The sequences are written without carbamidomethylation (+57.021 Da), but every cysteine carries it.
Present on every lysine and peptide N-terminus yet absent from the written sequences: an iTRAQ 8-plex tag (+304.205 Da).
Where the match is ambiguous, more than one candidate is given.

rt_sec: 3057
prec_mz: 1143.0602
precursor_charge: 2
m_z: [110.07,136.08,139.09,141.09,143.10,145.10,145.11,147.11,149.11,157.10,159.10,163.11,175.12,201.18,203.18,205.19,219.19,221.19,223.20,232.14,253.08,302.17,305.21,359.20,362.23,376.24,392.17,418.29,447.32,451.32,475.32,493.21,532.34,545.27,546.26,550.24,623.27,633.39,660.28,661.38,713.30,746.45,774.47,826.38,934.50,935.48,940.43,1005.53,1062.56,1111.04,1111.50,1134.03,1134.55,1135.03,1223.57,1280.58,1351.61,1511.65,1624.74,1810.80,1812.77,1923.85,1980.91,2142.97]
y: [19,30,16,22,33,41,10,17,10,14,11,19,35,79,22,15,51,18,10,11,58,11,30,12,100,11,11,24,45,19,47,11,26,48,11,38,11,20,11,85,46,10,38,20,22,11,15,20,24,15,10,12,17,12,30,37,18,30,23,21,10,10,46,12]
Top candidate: GLGEICAGPWNIYGTCGR
Probability: 0.99
Modifications: only the fixed ones; Formula: C92[13C]7H153N28[15N]O29S2; Theoretical neutral mass: 2284.1036 Da; Cleavages seen: 16 of 17; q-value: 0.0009; Observed mass: 2284.106 Da; Order taken from the database: P9-W10
Identified fragments: [(136.08, "imm. Y"), (175.12, "y_1"), (232.14, "y_2"), (362.23, "b_1"), (392.17, "y_3"), (447.32, "a_2"), (475.32, "b_2"), (493.21, "y_4"), (532.34, "b_3"), (550.24, "y_5"), (633.39, "a_4"), (661.38, "b_4"), (713.30, "y_6"), (774.47, "b_5"), (826.38, "y_7"), (934.50, "b_6"), (940.43, "y_8"), (1005.53, "b_7"), (1062.56, "b_8"), (1134.55, "precursor-NH3++"), (1223.57, "y_10"), (1280.58, "y_11"), (1351.61, "y_12"), (1511.65, "y_13"), (1624.74, "y_14"), (1810.80, "y_16")]

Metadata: Species sampled: Penaeus vannamei. The sample: material: hepatopancreas; treatment: white spot syndrome virus infection; time: 12 h post infection. Peptides were generated by digestion with trypsin. Instrument of acquisition: Q Exactive HF.